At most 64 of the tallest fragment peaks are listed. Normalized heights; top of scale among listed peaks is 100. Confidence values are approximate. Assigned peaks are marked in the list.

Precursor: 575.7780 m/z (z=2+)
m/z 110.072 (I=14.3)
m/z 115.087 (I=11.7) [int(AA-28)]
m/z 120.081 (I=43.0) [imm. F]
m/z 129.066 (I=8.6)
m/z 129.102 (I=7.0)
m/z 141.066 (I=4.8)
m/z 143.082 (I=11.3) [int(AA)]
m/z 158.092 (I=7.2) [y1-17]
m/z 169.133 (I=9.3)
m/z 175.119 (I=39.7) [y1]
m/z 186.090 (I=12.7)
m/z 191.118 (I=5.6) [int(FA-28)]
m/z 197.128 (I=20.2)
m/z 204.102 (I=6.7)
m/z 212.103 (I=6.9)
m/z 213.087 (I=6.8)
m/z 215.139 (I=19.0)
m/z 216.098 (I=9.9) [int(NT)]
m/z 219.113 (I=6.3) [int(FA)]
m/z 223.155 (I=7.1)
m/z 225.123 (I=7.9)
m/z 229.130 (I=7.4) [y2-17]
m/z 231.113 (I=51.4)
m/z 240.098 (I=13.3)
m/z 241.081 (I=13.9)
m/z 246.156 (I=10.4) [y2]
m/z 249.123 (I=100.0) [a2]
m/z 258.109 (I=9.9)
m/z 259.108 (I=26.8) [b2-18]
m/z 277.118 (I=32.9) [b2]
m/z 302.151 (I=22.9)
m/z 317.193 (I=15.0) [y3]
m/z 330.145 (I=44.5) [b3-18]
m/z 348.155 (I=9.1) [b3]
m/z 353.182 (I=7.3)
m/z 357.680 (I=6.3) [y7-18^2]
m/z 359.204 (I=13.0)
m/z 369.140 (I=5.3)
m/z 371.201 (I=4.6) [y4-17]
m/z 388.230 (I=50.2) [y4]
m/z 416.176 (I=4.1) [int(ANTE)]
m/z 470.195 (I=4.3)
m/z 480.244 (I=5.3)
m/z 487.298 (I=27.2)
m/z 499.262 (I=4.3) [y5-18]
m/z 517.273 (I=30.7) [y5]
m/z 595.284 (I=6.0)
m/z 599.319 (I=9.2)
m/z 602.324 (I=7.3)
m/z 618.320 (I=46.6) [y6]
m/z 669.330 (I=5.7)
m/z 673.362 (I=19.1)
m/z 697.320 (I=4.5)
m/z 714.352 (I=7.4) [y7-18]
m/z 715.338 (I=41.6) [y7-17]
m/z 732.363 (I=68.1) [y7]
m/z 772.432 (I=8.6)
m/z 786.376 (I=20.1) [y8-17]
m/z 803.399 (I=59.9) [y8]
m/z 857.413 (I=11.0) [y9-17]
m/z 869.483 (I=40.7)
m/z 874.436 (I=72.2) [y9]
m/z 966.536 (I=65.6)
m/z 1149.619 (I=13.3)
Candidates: {"EFAANTEAAAR": "very strong"}
Monoisotopic mass: 1149.5415 Da
Mass error: -0.0 ppm
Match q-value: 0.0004

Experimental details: The study's record names Spodoptera frugiperda and Trichoplusia ni. Conditions of this sample: strain: Sf21; material: cells; extract: tryptic peptides, high pH reversed-phase prefractionated; method: MaxQuant Andromeda peak list, HCD FTMS. Peptides were produced with trypsin as the protease. These are deconvoluted peaks, so an ion of higher charge, the precursor included, can appear at its 1+ m/z.